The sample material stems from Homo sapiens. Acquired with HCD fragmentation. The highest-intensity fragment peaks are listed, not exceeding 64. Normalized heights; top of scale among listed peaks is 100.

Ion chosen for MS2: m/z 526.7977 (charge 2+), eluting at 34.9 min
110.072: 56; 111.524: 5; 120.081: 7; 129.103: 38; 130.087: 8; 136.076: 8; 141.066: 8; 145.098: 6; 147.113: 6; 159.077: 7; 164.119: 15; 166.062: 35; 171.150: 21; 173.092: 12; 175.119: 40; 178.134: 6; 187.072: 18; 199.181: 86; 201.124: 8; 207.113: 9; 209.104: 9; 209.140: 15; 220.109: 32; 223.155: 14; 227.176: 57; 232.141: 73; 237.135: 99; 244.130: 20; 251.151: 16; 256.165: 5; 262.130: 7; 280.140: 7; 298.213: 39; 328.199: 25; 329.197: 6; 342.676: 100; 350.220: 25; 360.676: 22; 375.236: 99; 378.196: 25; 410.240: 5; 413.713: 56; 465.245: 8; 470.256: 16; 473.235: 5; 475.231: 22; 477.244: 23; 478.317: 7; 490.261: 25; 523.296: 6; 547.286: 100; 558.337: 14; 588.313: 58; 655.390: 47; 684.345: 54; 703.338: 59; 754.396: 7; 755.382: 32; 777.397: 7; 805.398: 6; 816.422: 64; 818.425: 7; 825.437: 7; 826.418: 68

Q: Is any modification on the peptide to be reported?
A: Yes, it is modified: deamidation on N7.

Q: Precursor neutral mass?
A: M = (m/z − 1.00728) × 2 = 1051.581 Da.

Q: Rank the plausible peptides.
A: LIAAHGN(deam)SLR (99%)

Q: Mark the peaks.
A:
m/z 110.072: imm. H
m/z 175.119: y1
m/z 199.181: a2
m/z 201.124: internal-SL
m/z 209.104: internal-AH
m/z 227.176: b2
m/z 256.165: internal-IAA
m/z 280.140: internal-AAH
m/z 298.213: b3
m/z 342.676: y6²⁺
m/z 375.236: y3
m/z 378.196: y7²⁺
m/z 413.713: y8²⁺
m/z 470.256: y9²⁺
m/z 473.235: y4-NH3
m/z 490.261: y4
m/z 547.286: y5
m/z 684.345: y6
m/z 755.382: y7
m/z 826.418: y8

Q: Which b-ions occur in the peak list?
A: b2 and b3.

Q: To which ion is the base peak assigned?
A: Assignment for m/z 342.676: y6²⁺, i.e. the last 6 residues (HGNSLR), charge 2+.

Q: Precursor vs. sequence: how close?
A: m/z calculated: 526.7960. Resulting error: +3.2 ppm.

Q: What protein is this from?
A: Phosphoglycerate mutase 2 (PGAM2, P15259), residues 182 to 191; it is shared, with other genes numbering 1.